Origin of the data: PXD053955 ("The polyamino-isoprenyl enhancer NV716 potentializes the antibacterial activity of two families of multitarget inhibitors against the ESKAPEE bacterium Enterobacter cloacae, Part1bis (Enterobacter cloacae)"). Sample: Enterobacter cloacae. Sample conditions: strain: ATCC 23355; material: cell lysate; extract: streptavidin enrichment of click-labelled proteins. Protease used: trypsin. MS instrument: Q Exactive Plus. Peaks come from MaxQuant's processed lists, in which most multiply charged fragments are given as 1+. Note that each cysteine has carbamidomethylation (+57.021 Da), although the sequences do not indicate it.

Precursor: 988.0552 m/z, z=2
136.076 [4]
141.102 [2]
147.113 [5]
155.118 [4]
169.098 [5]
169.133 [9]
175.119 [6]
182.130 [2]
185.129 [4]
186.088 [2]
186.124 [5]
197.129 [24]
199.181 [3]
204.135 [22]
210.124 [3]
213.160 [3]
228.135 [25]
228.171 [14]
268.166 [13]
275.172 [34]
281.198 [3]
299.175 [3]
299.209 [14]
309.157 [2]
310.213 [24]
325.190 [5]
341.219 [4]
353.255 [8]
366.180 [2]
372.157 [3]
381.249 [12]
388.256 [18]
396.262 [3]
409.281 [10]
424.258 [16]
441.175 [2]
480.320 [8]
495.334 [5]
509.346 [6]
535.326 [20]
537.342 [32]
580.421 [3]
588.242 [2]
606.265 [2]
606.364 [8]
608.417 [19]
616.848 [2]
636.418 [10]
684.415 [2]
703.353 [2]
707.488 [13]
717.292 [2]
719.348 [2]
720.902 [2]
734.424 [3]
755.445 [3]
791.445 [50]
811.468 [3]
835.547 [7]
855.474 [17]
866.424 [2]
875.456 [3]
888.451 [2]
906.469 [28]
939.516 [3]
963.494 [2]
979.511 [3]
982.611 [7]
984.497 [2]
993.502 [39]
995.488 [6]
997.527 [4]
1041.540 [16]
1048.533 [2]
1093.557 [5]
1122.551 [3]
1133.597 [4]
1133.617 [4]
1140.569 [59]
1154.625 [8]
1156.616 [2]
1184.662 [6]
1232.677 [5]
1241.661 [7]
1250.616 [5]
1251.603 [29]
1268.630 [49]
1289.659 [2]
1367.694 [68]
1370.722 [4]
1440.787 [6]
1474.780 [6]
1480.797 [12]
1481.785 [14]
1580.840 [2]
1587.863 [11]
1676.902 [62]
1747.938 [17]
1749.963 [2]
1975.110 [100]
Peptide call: VKAPVIVQFSN[Deamidated]GGAAFIAGK (very strong)
Chemical formula: C92H147N23O25
Explained intensity: 80%
Bond coverage: 17 of 19
Neutral mass: 1974.096 Da
Residues whose order the peaks leave open: V1-K2, G13-A14
Fragment matches:
- 141.102: internal-AP-CO
- 147.113: y1
- 169.098: internal-AP
- 169.133: internal-PV-CO
- 185.129: internal-IA
- 186.088: internal-GGA
- 186.124: y2-H2O
- 197.129: internal-PV
- 204.135: y2
- 213.160: internal-VI
- 228.135: internal-VQ
- 228.171: b2
- 268.166: internal-APV
- 275.172: y3
- 281.198: b3-H2O
- 299.209: b3
- 310.213: internal-PVI
- 341.219: internal-IVQ
- 381.249: internal-APVI
- 388.256: y4
- 396.262: b4
- 409.281: internal-PVIV
- 495.334: b5
- 535.326: y5
- 537.342: internal-PVIVQ
- 580.421: a6
- 606.364: y6
- 608.417: b6
- 707.488: b7
- 720.902: b15++
- 734.424: y8
- 791.445: y9
- 835.547: b8
- 906.469: y10
- 982.611: b9
- 993.502: y11
- 1122.551: y12-H2O
- 1140.569: y12
- 1184.662: b11
- 1250.616: y13-H2O
- 1251.603: y13-NH3
- 1268.630: y13
- 1367.694: y14
- 1440.787: b15
- 1480.797: y15
- 1587.863: b16
- 1676.902: y17
- 1747.938: y18
- 1975.110: precursor